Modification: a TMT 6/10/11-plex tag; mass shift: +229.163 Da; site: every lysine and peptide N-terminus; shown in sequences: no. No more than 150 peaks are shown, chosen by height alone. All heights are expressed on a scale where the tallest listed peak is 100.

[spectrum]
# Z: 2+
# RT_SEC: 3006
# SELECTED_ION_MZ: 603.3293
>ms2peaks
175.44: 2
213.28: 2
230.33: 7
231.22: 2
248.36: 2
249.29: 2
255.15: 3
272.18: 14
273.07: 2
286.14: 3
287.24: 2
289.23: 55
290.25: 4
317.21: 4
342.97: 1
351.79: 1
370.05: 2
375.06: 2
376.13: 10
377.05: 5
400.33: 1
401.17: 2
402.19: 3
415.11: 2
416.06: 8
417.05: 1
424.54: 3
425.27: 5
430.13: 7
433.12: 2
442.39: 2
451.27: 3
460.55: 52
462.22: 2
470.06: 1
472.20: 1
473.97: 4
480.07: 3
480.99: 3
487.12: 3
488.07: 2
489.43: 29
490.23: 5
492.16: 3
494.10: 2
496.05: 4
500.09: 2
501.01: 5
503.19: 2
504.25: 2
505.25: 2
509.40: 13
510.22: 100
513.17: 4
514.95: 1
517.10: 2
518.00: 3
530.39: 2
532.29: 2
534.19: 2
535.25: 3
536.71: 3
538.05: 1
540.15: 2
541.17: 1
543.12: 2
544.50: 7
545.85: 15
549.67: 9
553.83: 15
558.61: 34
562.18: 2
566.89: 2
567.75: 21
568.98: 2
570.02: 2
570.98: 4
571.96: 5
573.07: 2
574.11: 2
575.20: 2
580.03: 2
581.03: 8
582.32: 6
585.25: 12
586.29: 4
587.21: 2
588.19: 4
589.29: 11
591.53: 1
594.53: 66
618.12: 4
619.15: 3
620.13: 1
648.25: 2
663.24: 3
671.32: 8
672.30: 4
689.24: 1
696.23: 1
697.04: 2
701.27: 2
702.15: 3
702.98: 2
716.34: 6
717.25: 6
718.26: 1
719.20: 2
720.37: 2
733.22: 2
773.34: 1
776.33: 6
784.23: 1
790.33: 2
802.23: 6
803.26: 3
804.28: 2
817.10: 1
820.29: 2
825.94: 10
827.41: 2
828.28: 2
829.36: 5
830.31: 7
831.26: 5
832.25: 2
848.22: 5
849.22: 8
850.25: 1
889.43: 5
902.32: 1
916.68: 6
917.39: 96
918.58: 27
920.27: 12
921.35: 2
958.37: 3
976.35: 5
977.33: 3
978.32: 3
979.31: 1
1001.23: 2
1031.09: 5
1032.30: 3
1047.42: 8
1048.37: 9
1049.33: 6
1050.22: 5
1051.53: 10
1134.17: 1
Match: SLQLMDNR
Probability correct: 98%
Also possible: n/a
Modified residues: only the fixed ones
Chemical formula: C47[13C]4H89N14[15N]O16S
Calculated monoisotopic mass: 1204.6437 Da
Precursor mass error: +0.3 ppm
Explained intensity: 33%
Backbone bonds with an ion: 5 of 7
Taxon: Homo sapiens
Measured neutral mass: 1204.644 Da
Stretches of unproven order: M5-D6, N7-R8
Assignments: {"272.18": "y2-NH3", "289.23": "y2 or a1", "317.21": "b1", "402.19": "a2", "430.13": "b2", "530.39": "a3", "535.25": "y4", "558.61": "b3", "594.53": "prec-H2O²⁺", "648.25": "y5", "671.32": "b4", "672.30": "b4 isotope", "776.33": "y6", "917.39": "b6", "918.58": "b6 isotope"}

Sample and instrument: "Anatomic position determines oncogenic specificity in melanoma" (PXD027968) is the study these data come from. The specimen is from Homo sapiens. The sample: strain: WM3918; material: melanoma cells; genotype: CRKL overexpression; extract: anti-V5 immunoprecipitation; multiplexed groups: V5-tagged CRKL bait (6 replicates) and untagged CRKL control (5 replicates). Proteolysis: trypsin. For these measurements the instrument was Orbitrap Fusion Lumos and fragmentation was done by CID. Fragments were measured at unit resolution, so match them within 0.5 m/z.